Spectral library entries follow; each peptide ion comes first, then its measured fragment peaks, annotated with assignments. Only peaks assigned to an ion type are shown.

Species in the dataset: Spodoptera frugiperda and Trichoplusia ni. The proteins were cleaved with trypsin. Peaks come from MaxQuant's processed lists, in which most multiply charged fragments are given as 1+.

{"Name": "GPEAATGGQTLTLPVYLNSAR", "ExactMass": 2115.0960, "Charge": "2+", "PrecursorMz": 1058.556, "mass": [127.0864,155.0811,175.1186,201.0868,226.1200,227.1023,244.1283,284.1246,298.1397,327.1672,337.1502,355.1589,369.1769,398.2052,426.1976,447.2296,499.2539,509.2354,527.2466,560.3184,566.2591,623.2787,723.3763,870.3959,902.4678,919.4996,1032.5853,1133.6321,1246.7188,1347.7677,1458.7825,1475.8192,1532.8541,1571.8521,1589.8646,1690.9105,1761.9421,1832.9851], "height": [47,64,28,19,14,69,24,115,114,15,19,101,22,25,83,57,17,60,49,29,25,14,98,20,57,999,283,489,310,446,23,121,321,17,696,541,183,27], "annotation": ["a2","b2","y1","internal EA","internal AAT-H2O","internal PE","internal AAT","b3","internal PEA","a4","b4-H2O","b4","internal PEAA","a5","b5","y4","a6","b6-H2O","b6","y5","b7-H2O","b8-H2O","y6","b10","y8-NH3","y8","y9","y10","y11","y12","y13-NH3","y13","y14","y15-H2O","y15","y16","y17","y18"]}
Match confidence: confident, 99%

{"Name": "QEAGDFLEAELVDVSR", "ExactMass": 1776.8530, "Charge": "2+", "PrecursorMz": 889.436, "mass": [120.0807,175.1193,230.1140,240.0997,244.0923,258.1087,312.1199,329.1464,361.2195,369.1403,476.2484,483.1872,484.1688,631.2428,688.3998,817.4454,880.4227,1017.5242,1130.6082,1277.6781,1449.7194,1520.7565], "height": [73,116,91,87,239,93,119,63,299,92,300,219,399,83,240,213,134,999,675,429,94,384], "annotation": ["immonium F","y1","a2","b2-H2O","internal AGD","b2","b3-NH3","b3","y3","b4-NH3","y4","b5-H2O","b5-NH3","b6-NH3","y6","y7","precursor-H2O(2+)","y9","y10","y11","y13","y14"]}
Match confidence: confident, 99%

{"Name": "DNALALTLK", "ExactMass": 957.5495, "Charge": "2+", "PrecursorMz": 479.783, "mass": [129.1025,130.0860,147.1131,157.1342,185.1293,187.1442,202.0821,212.0673,213.0507,215.1389,230.0775,260.1969,268.1680,284.0870,286.1765,301.1137,361.2469,474.3301,545.3651,658.4514,729.4874], "height": [189,67,302,50,69,130,164,139,205,136,759,141,62,72,164,275,253,169,999,547,513], "annotation": ["y1-H2O","y1-NH3","y1","internal AL-CO","internal AL","internal LT-CO","a2","b2-H2O","b2-NH3","internal LT","b2","y2","internal ALT-H2O","b3-NH3","internal ALT","b3","y3","y4","y5","y6","y7"]}
Match confidence: confident, 99%

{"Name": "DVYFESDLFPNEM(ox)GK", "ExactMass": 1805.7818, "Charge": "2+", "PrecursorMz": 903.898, "mass": [120.0807,136.0760,187.1081,215.1034,277.1195,283.1454,311.1394,341.1463,351.1672,378.1670,440.1794,479.1747,480.2059,530.2598,627.3100,691.3061,838.3845,951.4614,1153.5160,1218.5624,1282.5598,1429.6334], "height": [96,465,220,179,102,232,156,48,39,265,36,35,46,45,524,999,183,41,128,43,55,38], "annotation": ["immonium F","immonium Y","a2","b2","internal FE","internal YF-CO","internal YF","internal PNE","y3","b3","internal YFE","internal FESD","y4","y5-CH4SO","y6-CH4SO","y6","y7","y8","y10","y11-CH4SO","y11","y12"]}
Match confidence: confident, 98%

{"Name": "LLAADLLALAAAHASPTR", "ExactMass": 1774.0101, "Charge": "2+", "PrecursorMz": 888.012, "mass": [175.1192,199.1806,227.1758,258.1086,298.2122,300.1537,342.2023,369.2483,371.1945,373.2210,413.2377,456.2818,460.2512,466.2650,484.2763,531.2864,569.3666,597.3618,710.4462,739.3888,774.9307,781.4817,810.4227,881.4606,994.5436,1048.5533,1065.5807,1178.6639,1406.7758,1477.8124,1548.8562], "height": [114,154,195,62,123,33,39,32,122,30,61,54,82,69,239,74,42,214,65,187,17,88,384,663,633,19,999,620,265,88,157], "annotation": ["y1","a2","b2","internal AAD","b3","internal ADL","internal DLL","b4","internal LAAD","y3","internal ADLL","a5","y4","b5-H2O","b5","y5","a6","b6","b7","y7","y16(2+)","b8","y8","y9","y10","y11-NH3","y11","y12","y14","y15","y16"]}
Match confidence: confident, 99%